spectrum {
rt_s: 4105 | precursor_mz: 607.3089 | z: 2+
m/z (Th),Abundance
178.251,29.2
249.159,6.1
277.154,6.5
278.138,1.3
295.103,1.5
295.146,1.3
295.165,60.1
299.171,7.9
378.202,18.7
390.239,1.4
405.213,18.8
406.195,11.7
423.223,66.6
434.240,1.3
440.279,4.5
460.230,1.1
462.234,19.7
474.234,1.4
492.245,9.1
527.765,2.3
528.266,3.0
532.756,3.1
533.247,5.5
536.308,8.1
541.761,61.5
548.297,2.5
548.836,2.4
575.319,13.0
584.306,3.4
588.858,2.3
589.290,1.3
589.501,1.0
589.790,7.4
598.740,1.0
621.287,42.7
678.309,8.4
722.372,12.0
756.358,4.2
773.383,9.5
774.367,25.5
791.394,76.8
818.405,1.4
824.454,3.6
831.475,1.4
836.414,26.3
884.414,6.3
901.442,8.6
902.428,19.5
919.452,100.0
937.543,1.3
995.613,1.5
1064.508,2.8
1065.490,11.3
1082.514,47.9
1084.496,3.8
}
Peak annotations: 249.159 = a2; 277.154 = b2; 295.165 = y2; 299.171 = int. GIQ; 378.202 = b3; 405.213 = y3-H2O; 406.195 = y3-NH3; 423.223 = y3; 462.234 = int. GIQY; 474.234 = b4-H2O; 492.245 = b4; 536.308 = y4; 621.287 = b5; 678.309 = b6; 722.372 = y6; 773.383 = b7-H2O; 774.367 = b7-NH3; 791.394 = b7; 818.405 = y7-H2O; 836.414 = y7; 901.442 = b8-H2O; 902.428 = b8-NH3; 919.452 = b8; 1064.508 = b9-H2O; 1065.490 = b9-NH3; 1082.514 = b9
Matches:
1) YLTNEGIQYL - confident
Calculated mass: 1212.6027 Da
Explained intensity: 78%
From protein: Small ribosomal subunit protein eS10 (RPS10, P46783)
Position in protein: 70-79
Species: Homo sapiens

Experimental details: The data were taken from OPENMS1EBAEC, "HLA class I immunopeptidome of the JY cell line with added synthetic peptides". The sample originates from Homo sapiens. The sample: strain: JY cell line. Undigested sample; no protease applied. The fragments were produced by CID.